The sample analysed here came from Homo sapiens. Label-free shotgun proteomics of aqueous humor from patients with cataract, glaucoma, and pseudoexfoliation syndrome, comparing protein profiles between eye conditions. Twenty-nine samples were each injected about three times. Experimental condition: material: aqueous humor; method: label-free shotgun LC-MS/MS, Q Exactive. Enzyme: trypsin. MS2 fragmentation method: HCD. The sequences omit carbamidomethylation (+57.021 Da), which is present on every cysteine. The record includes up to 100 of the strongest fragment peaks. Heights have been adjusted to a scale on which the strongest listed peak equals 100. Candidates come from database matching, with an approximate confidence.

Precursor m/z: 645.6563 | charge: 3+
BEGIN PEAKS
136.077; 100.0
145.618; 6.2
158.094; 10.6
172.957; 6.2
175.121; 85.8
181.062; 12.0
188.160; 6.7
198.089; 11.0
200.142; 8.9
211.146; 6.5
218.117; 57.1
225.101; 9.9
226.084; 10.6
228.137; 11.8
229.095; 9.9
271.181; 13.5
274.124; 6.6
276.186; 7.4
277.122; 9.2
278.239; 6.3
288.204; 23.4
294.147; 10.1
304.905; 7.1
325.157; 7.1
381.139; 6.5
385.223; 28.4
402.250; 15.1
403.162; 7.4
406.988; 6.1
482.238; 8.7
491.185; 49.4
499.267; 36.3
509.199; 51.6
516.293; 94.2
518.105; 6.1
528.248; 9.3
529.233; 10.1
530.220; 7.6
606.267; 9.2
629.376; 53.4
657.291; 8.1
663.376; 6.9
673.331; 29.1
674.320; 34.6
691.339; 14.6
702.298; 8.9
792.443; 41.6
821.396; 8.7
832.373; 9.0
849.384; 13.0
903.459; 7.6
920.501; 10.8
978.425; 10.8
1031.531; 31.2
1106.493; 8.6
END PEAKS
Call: (carb)-QN(deam)LEPLFEQYINNLR
How sure: 55%
Close rivals: (carb)-QNLEPLFEQYINNLR at M+1, probability 25%; (carb)-Q(deam)NLEPLFEQYINNLR, probability 10%
Neutral mass: 1933.947 Da
Annotation for the leading candidate: 175.121 = y_1 +R, 288.204 = y_2 +L, 402.250 = y_3 +N, 516.293 = y_4 +N, 629.376 = y_5 +I, 792.443 = y_6 +Y, 920.501 = y_7 +Q, 529.233 = b_4, 158.094 = y_1-17, 271.181 = y_2-17, 385.223 = y_3-17, 499.267 = y_4-17, 1031.531 = y_8-18, 200.142 = IN-28 internal, 211.146 = PL internal, 228.137 = IN internal, 229.095 = NN internal, 277.122 = FE internal, 136.077 = imm. Y